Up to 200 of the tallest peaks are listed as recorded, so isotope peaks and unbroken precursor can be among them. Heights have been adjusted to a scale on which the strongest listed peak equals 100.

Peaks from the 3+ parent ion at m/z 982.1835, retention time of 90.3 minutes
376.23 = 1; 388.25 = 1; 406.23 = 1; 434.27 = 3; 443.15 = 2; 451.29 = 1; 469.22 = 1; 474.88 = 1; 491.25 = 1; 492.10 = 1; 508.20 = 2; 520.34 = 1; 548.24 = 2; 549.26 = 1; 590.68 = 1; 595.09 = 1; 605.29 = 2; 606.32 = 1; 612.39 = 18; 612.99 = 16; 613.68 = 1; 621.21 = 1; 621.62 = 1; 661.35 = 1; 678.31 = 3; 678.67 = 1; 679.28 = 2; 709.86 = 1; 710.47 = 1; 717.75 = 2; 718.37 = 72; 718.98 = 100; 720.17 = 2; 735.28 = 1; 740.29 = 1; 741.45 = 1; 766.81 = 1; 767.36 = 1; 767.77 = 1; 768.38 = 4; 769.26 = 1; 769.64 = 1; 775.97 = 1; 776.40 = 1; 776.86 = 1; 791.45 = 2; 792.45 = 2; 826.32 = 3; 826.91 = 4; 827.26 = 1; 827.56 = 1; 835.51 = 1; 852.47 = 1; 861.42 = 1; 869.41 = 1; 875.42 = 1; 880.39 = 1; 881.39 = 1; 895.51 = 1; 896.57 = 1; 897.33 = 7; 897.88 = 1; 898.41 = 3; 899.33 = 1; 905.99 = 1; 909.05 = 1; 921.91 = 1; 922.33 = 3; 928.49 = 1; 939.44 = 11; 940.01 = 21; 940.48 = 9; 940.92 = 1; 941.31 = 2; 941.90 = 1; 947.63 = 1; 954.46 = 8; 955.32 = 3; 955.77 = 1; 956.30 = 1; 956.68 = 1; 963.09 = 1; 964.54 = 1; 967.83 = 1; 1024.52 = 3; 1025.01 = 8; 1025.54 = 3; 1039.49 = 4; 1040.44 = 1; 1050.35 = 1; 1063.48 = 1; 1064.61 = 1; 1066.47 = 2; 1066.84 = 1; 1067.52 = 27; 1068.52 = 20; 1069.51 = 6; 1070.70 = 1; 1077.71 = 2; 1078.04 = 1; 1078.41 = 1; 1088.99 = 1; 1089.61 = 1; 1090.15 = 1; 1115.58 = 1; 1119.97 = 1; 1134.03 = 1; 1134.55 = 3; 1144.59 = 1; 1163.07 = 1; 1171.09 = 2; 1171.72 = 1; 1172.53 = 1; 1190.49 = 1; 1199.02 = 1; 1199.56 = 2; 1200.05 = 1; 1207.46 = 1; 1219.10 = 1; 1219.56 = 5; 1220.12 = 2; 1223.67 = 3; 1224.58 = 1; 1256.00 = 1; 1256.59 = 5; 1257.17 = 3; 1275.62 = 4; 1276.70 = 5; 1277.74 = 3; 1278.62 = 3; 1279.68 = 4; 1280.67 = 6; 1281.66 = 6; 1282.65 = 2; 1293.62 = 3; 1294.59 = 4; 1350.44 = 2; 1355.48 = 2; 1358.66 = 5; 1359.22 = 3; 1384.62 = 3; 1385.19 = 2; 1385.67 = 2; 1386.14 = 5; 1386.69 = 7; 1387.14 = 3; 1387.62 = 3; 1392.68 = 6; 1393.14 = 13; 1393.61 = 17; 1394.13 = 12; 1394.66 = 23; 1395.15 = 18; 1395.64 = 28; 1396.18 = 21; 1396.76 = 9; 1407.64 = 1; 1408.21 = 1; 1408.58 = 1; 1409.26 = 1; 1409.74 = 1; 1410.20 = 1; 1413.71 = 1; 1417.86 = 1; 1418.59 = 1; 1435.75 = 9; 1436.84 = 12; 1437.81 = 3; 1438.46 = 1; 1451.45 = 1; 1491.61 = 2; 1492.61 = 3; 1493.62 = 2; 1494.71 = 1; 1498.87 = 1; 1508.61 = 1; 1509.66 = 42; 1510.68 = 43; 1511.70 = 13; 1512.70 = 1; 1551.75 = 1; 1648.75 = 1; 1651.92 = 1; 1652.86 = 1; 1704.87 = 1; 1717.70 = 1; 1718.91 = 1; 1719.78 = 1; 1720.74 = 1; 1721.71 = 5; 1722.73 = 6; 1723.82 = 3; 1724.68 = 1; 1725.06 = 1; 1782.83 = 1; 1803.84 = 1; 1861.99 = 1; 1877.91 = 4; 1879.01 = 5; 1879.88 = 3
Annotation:
* 508.20 = y3
* 678.31 = y5
* 791.45 = y6
* 1223.67 = y7
* 612.39 = y7 2+
* 1435.75 = y9
* 718.37 = y9 2+
* 1877.91 = y13
* 940.01 = y13 2+
* 1024.52 = y15 2+
* 434.27 = b1
* 768.38 = b4
* 897.33 = b5
* 954.46 = b6
* 1067.52 = b7
* 1293.62 = b9
* 1394.66 = b10
* 1509.66 = b11
* 1721.71 = b13
* 1275.62 = b9-H2O
* 1039.49 = a7
* 769.26 = b4 13C
* 955.32 = b6 13C
* 1068.52 = b7 13C
* 1224.58 = y7 13C
* 1510.68 = b11 13C
* 1722.73 = b13 13C
* 1879.01 = y13 13C
Proposed sequence: [+304.2071]-ENGYEGLPETDPDK[+304.2071]LGIWFR
ID confidence: 99%
Modified residues: a TMTpro tag on the N-terminus and a TMTpro tag on K14 | Formula: C122[13C]14H204N28[15N]4O40 | Monoisotopic mass: 2943.5264 Da | Error: +0.8 ppm | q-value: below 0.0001 | Species: Streptomyces formicae

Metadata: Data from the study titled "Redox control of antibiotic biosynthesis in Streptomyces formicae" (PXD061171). In terms of species, the sample is from Streptomyces formicae. Sample conditions: material: whole-cell biomass; medium: SFM agar; time: 5 days growth. The proteins underwent trypsin digestion. The instrument in this experiment was Orbitrap Eclipse; ions were fragmented by CID. The fragment scans are low resolution (about ±0.5 m/z).